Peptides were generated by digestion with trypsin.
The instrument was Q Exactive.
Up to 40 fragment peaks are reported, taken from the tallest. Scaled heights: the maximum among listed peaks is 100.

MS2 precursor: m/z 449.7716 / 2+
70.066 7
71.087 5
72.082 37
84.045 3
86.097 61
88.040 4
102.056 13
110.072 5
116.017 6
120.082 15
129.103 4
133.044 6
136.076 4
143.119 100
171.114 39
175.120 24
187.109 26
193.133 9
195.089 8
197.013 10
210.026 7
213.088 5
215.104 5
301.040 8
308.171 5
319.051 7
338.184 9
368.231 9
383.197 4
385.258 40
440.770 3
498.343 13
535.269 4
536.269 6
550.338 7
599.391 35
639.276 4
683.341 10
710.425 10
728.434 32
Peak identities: 175.120: y1; 385.258: y3; 498.343: y4; 599.391: y5; 728.434: y6; 171.114: b2; 368.231: y3-NH3; 710.425: y6-H2O; 383.197: b4-H2O; 143.119: a2; 440.770: prec-H2O++; 70.066: imm(P); 84.045: imm(E-H2O); 86.097: imm(L/I); 102.056: imm(E)
Candidate: GLETLPLR
How sure: 90%
Next best: GIETLPLR (10%)
Theoretical neutral mass: 897.5284 Da
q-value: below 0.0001
Precursor neutral mass: 897.529 Da
Stretches of unproven order: G1-L2, P6-L7